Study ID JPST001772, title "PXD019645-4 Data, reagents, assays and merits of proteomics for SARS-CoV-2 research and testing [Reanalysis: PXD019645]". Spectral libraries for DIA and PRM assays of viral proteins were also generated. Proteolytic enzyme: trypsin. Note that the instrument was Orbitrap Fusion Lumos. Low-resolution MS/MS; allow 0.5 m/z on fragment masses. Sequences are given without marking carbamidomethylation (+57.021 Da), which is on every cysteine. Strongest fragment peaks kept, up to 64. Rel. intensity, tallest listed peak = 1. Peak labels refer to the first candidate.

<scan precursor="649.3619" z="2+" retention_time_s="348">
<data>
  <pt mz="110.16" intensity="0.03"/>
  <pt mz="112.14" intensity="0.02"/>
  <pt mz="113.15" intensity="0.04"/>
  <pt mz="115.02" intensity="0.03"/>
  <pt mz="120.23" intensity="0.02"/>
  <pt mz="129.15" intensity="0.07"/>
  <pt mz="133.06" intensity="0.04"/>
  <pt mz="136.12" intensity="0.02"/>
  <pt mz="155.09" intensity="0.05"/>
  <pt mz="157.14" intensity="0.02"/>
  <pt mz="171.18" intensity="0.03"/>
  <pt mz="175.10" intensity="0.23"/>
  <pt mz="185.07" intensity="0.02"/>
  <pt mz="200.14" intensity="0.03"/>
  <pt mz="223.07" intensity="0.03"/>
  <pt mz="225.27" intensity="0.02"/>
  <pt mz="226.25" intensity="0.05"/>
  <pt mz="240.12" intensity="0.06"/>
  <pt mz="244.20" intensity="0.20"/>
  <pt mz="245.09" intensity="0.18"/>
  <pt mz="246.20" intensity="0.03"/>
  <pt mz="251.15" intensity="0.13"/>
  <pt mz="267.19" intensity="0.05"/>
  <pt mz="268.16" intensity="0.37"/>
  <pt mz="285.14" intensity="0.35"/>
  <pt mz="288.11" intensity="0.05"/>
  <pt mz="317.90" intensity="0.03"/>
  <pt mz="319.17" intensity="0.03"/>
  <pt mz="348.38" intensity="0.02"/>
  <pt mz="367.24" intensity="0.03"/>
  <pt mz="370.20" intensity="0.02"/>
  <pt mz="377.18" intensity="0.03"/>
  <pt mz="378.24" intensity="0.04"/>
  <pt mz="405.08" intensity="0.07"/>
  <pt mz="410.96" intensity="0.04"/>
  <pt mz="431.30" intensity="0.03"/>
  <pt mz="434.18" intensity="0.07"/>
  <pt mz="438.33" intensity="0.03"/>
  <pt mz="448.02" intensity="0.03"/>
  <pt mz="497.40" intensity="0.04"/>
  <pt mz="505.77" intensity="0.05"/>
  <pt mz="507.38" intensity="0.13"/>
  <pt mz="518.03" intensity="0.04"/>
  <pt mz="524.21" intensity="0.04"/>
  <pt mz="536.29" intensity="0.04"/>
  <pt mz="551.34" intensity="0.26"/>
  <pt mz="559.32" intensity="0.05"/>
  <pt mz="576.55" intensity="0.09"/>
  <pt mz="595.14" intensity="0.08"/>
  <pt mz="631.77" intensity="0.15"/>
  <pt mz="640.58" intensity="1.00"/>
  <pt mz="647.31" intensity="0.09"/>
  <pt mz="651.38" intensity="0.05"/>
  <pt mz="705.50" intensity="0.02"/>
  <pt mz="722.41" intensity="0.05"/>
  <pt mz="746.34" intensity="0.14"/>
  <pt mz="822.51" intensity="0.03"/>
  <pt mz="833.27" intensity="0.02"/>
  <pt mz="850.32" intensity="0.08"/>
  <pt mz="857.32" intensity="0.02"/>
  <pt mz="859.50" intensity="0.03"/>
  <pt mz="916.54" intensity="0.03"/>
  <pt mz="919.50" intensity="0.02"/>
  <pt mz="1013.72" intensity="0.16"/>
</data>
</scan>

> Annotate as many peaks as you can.
* 175.10 = y1
* 288.11 = y2
* 647.31 = y5
* 746.34 = y6
* 859.50 = y7
* 916.54 = y8
* 1013.72 = y9
* 507.38 = y9^2+
* 285.14 = b2
* 651.38 = b6
* 722.41 = b7
* 157.14 = y1-18
* 559.32 = y4-17
* 267.19 = b2-18
* 268.16 = b2-17
* 822.51 = a8
* 640.58 = parent-18^2+

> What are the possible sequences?
QRPGLVAQCLR
Estimated confidence: very high

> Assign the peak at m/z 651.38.
The ion b6 gives the peak at m/z 651.38; it corresponds to the first 6 residues (QRPGLV), charge 1+.

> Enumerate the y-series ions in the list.
y1, y2, y5, y6, y7, y8 and y9.